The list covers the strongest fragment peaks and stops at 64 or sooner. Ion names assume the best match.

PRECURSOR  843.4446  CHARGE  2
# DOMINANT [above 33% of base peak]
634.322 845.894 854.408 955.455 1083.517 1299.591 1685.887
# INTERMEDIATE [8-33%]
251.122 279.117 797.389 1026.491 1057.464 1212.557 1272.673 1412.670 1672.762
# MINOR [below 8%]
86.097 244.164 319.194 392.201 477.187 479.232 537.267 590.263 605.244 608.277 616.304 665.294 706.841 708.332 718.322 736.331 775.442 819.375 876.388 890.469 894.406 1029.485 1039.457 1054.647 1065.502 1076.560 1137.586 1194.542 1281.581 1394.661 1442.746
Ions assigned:
86.097 → immonium L/I
244.164 → y(2)
775.442 → y(7)
890.469 → y(8)
1076.560 → y(9)
1272.673 → y(11)
1442.746 → b(13)
1685.887 → precursor
Best hit: ATIQPVWDGKAFQPK
ID confidence: 90%
Modifications: none; Elemental formula: C79H120N20O21; Calculated mass: 1684.8937 Da; Intensity explained: 20%; Bonds covered: 5 of 14; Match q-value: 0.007; Measured neutral mass: 1684.875 Da; Residues whose order the peaks leave open: A1-Q4, P5-V6, G9-Q13, P14-K15

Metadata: Material from Pseudomonas fluorescens was analysed. Recorded for this sample: material: cells; medium: BHI broth; time: 24 h growth; extract: whole-cell lysate, tryptic digest. For digestion, trypsin was used. Mass spectrometer: TripleTOF 6600.